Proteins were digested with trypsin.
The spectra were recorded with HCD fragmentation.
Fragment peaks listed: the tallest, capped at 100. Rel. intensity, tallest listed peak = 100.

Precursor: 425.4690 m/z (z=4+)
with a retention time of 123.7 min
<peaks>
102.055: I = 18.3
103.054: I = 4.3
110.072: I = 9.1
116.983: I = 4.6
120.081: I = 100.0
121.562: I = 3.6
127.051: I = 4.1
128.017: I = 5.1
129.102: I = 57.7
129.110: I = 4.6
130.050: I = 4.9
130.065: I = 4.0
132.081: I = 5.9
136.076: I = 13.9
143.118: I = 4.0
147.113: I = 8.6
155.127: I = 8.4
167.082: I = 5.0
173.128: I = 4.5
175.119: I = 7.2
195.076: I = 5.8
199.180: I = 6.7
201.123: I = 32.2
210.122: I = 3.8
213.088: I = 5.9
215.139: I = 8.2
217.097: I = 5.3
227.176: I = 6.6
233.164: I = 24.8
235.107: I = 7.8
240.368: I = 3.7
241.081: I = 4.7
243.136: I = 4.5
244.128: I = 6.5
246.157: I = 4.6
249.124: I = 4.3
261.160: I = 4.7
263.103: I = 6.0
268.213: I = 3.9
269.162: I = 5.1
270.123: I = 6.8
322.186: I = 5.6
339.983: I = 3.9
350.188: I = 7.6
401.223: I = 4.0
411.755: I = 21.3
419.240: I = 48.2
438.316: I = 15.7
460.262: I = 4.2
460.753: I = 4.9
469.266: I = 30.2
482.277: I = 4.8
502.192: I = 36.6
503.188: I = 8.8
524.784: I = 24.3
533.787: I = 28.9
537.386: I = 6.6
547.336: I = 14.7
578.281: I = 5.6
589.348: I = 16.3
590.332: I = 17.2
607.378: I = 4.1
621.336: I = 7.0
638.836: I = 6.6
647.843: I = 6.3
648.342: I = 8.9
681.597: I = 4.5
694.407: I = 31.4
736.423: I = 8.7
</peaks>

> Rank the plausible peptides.
QEFDLEN(+0.98)KFKPFR, near certain

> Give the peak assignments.
ion	m/z
y1+	175.12
y2+	322.19
y3+	419.24
y3++	210.12
y4+	547.34
y5+	694.41
y6++	411.76
y7++	469.27
y8++	533.79
y9++	590.33
y10++	647.84
y7-NH3++	460.75
y8-H2O++	524.78
y10-H2O++	638.84
b2-NH3+	241.08
b4-H2O+	502.19
int LE-CO	215.14
int FD-CO	235.11
int LE	243.14
int N(+0.98)K	244.13
int FD	263.10
imm. E	102.06
imm. F	120.08
y10++ isotope	648.34

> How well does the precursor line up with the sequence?
theoretical_mz=425.4676; error=+3.3 ppm.

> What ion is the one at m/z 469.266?
The ion observed at m/z 469.266 is y7++. It represents the last 7 residues (NKFKPFR), charge 2+.

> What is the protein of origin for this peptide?
Phosphoglucomutase-like protein 5 (PGM5, Q15124), residues 178 to 190.

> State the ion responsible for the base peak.
Ion imm. F is the peak at m/z 120.081: the immonium ion of phenylalanine.